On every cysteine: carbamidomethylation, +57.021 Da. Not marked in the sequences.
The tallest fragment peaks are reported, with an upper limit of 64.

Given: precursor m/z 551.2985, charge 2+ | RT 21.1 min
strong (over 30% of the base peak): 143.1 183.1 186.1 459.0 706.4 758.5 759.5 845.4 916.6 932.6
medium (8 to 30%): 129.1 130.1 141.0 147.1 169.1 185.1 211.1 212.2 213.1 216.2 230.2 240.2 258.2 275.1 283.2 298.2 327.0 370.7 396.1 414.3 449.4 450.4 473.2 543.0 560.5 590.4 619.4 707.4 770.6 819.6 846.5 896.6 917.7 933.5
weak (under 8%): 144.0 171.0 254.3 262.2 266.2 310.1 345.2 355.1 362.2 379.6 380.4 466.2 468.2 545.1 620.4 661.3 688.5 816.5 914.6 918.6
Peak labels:
147.1	y1
275.1	y2
362.2	y3
449.4	y4
619.4	y6
706.4	y7
819.6	y8
916.6	y9
459.0	y9^2
186.1	b2
283.2	b3
396.1	b4
129.1	y1-H2O
258.2	y2-NH3
345.2	y3-NH3
688.5	y7-H2O
169.1	b2-NH3
266.2	b3-NH3
466.2	b5-NH3
450.4	y4 iso1
620.4	y6 iso1
707.4	y7 iso1
917.7	y9 iso1
Assignment: ANPISGISSKQ (0.99)
Modified residues: none | Formula: C46H80N14O17 | Monoisotopic mass: 1100.5826 Da | Mass error: -0.1 ppm | Matched intensity: 39% | Bonds covered: 8 of 10 | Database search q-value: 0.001 | From protein: Cytochrome c oxidase subunit IV (A0A913WS89) | Protein positions: 129-139 | Order not shown by the fragments: A1-N2, G6-I7

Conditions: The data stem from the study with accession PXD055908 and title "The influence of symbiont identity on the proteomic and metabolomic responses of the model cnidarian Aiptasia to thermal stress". The sample material stems from Exaiptasia diaphana. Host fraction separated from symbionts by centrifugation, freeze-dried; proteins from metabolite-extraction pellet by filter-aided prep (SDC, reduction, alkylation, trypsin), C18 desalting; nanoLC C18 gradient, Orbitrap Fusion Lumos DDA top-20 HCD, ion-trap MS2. Conditions of this sample: material: host tissue fraction (symbionts removed). The sample was digested using trypsin. Spectra from Orbitrap Fusion Lumos, fragmentation method HCD. Low-resolution MS/MS; allow 0.5 m/z on fragment masses.